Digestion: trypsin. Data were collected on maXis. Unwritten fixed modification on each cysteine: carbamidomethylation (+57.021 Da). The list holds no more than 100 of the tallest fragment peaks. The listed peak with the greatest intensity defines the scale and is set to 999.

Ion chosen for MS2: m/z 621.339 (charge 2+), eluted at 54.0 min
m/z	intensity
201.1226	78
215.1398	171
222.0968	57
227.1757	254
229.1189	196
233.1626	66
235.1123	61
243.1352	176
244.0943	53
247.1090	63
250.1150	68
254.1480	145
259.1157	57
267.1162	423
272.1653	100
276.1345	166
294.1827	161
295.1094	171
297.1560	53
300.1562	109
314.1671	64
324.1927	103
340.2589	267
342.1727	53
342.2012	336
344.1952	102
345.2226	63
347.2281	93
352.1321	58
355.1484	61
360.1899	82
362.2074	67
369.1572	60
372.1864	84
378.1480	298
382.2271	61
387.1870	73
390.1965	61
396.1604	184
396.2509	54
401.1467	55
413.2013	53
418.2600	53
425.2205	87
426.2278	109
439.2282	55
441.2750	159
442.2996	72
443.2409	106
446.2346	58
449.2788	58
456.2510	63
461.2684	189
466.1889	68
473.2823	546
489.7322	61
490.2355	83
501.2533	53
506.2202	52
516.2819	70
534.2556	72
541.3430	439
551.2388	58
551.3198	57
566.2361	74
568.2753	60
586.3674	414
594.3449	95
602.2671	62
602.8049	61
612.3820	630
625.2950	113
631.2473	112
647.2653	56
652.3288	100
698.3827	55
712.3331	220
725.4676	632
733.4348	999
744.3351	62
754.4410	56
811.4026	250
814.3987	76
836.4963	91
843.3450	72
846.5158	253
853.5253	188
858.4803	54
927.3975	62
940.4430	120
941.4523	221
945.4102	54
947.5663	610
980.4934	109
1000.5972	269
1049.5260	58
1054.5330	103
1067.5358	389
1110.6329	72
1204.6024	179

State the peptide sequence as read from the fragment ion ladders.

Converting the precursor at m/z 621.339 (2+) to neutral mass gives 1240.663 Da.

In the y series, reading runs from the C-terminus and begins at water plus a proton (19.018):
y ion 473.2823: +454.2645 = an unread stretch
y ion 586.3674: +113.0851 = L/I
y ion 733.4348: +147.0674 = F
y ion 846.5158: +113.0810 = L/I
y ion 947.5663: +101.0505 = T
y ion 1110.6329: +163.0666 = Y
From the final y ion to the whole peptide (MH+): 131.04 = M

The b ladder begins at 1.007 (a proton) and is read from the N-terminus:
b2 295.1094: +294.1021 = a gap that fits F + M(+15.99), or M + Y (order open)
b3 396.1604: +101.0510 = T

Partial sequence: MYTLFL{454.2645}. L stands for leucine or isoleucine, which have the same mass.

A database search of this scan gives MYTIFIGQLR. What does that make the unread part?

454.2645 = GQLR (calculated 454.265)
The whole peptide comes to 1240.664 Da, against 1240.663 measured.

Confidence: high
Fragment assignments:
- 473.2823: y4
- 586.3674: y5
- 733.4348: y6
- 846.5158: y7
- 947.5663: y8
- 1110.6329: y9
- 295.1094: b2
- 396.1604: b3
- 456.2510: y4-NH3
- 378.1480: b3-H2O
- 267.1162: a2
- 344.1952: int TIF-H2O
- 362.2074: int TIF
Likely also present: EIFQLAPVGIR [z=2] - b2 243.1352, y3 345.2226, y5 541.3430, y6 612.3820, y7 725.4676, y8 853.5253, y9 1000.5972